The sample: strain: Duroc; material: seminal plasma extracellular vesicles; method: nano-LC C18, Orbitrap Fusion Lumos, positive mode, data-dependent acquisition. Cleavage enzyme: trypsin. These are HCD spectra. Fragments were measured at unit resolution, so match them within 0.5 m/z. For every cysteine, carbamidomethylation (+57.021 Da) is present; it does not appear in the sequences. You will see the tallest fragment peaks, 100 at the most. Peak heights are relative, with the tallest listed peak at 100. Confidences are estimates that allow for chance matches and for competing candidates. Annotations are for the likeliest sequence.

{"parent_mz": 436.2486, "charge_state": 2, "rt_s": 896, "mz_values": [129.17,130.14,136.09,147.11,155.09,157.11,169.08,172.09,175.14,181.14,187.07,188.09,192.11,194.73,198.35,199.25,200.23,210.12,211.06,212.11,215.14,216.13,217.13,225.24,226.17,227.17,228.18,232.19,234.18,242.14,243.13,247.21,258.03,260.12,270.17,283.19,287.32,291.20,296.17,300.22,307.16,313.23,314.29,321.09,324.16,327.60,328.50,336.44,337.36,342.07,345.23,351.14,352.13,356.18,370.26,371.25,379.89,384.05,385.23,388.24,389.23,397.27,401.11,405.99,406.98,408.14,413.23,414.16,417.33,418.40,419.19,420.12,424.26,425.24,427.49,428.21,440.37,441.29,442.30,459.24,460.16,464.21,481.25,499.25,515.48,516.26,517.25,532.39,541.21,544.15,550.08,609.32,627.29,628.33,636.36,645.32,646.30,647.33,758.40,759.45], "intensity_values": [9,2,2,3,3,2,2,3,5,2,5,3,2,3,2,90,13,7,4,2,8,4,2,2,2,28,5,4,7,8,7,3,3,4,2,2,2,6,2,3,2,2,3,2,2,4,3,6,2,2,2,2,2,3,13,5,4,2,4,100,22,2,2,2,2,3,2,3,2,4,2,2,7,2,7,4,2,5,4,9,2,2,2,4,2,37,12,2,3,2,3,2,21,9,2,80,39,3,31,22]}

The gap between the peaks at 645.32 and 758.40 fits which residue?
Observed difference: 113.08. Matching residue: leucine or isoleucine (L/I). Residue mass: 113.08.

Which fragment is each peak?
147.11 is y1 +K, 234.18 is y2 +S, 291.20 is y3 +G, 388.24 is y4 +P, 459.24 is y5 +A, 516.26 is y6 +G, 645.32 is y7 +E, 758.40 is y8 +L, 227.17 is b2 +IL, 356.18 is b3 +E, 413.23 is b4 +G, 129.17 is y1-H2O, 370.26 is y4-H2O, 441.29 is y5-H2O, 499.25 is y6-NH3, 627.29 is y7-H2O, 199.25 is a2, 389.23 is y4+i, 460.16 is y5+i, 517.25 is y6+i, 646.30 is y7+i

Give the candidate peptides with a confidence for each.
ILEGAPGSK
Confidence in the match: firm